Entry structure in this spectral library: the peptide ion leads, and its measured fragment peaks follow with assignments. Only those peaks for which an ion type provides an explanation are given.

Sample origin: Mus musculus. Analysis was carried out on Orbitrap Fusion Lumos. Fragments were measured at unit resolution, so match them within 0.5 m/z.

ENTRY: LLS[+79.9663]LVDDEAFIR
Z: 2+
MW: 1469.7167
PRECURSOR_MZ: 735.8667
m/z,rel. int.,ion
175.07,44,y1
199.26,49,a2
227.09,28,b2
296.21,40,b3-H3PO4
394.25,27,b3
435.48,29,y3
635.37,47,y5
750.48,30,y6
865.43,100,y7
866.42,31,y7 M+1
964.52,79,y8
1146.60,44,y10-H3PO4
$$$$
Match probability: 99%